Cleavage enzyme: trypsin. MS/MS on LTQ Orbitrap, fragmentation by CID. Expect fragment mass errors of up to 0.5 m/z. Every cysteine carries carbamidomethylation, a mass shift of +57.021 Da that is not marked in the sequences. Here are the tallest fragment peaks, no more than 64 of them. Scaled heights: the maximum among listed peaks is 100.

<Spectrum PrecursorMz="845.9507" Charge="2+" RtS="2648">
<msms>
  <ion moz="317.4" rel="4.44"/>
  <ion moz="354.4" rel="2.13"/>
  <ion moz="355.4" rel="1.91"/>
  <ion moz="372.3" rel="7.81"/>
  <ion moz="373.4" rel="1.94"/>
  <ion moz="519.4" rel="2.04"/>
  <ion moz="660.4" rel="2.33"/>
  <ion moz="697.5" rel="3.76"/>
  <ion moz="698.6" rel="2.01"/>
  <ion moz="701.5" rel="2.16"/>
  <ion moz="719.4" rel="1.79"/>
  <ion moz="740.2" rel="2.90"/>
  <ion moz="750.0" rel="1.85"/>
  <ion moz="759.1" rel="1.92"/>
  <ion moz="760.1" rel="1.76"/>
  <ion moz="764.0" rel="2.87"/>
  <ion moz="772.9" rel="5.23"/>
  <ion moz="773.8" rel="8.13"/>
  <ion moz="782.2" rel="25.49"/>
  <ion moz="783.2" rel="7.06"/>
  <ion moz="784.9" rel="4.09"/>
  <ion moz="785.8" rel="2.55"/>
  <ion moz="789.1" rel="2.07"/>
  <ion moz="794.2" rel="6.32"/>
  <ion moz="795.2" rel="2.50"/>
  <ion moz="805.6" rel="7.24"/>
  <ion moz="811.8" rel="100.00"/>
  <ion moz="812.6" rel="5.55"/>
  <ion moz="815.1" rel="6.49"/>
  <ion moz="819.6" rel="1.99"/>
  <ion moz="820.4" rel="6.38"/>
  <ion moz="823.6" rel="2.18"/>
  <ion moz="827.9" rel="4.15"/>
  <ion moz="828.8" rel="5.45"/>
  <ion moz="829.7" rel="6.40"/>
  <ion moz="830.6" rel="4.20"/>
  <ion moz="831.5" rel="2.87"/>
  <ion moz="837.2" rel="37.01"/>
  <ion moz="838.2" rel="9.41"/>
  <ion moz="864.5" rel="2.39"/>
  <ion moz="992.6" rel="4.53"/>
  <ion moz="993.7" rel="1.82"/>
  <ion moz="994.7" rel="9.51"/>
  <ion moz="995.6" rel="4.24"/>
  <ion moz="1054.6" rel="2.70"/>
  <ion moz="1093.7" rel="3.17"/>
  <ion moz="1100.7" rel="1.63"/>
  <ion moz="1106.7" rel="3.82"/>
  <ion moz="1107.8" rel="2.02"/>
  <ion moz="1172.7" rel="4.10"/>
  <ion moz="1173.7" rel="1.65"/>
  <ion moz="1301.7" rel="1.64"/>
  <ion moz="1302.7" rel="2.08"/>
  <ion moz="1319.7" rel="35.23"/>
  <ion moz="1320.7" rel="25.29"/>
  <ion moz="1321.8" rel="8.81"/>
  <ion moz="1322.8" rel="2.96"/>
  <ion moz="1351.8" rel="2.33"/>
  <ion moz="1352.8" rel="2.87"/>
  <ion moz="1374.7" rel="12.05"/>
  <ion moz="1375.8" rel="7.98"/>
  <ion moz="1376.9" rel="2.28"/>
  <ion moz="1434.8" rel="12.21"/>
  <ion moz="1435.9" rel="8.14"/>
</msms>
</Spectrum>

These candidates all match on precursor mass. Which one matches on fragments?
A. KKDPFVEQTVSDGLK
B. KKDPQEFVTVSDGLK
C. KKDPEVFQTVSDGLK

C, sequence KKDPEVFQTVSDGLK. Tally of matched b and y ions: 11 for A, 11 for B and 14 for C.

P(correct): 99%
Annotated peaks: {"y3": 317.4, "b3-18": 354.4, "b3": 372.3, "b3 M+1": 373.4, "y5": 519.4, "y12(2+)": 660.4, "b6": 697.5, "b6 M+1": 698.6, "y7-18": 701.5, "y14(2+)": 782.2, "prec-18(2+)": 837.2, "y9": 994.7, "y9 M+1": 995.6, "y10": 1093.7, "b10": 1172.7, "b10 M+1": 1173.7, "y12-18": 1301.7, "y12-17": 1302.7, "y12": 1319.7, "y12 M+1": 1320.7, "b12": 1374.7, "b12 M+1": 1375.8, "y13": 1434.8, "y13 M+1": 1435.9}